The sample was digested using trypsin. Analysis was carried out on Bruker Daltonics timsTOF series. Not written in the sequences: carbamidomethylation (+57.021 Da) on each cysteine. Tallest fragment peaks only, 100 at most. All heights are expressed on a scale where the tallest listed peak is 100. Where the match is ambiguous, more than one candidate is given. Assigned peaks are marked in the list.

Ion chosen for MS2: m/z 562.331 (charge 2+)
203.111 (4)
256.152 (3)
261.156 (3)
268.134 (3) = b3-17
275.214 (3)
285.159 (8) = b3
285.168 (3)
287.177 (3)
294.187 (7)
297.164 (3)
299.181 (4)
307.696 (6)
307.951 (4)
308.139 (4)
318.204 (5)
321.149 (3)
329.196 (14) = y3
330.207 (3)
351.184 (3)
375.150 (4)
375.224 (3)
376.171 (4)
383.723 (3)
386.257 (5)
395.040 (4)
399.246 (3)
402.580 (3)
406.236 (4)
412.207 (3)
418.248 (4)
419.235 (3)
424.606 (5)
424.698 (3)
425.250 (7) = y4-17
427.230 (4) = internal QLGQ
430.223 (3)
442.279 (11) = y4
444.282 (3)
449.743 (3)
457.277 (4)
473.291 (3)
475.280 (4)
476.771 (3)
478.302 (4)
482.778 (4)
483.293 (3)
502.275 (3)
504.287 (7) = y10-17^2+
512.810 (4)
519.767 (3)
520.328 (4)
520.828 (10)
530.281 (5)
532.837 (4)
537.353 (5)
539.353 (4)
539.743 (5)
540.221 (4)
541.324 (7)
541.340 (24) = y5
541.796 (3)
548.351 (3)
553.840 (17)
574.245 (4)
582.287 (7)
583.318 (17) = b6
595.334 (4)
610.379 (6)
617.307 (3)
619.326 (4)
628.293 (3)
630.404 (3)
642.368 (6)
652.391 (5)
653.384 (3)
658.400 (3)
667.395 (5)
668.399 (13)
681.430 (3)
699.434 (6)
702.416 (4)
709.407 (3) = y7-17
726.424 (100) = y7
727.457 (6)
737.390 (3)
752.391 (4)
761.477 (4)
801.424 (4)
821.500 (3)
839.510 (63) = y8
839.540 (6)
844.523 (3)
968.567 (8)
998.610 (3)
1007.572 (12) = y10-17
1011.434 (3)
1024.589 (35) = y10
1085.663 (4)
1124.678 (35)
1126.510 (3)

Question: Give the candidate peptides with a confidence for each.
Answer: VGQLGQVLGPR, probability 99%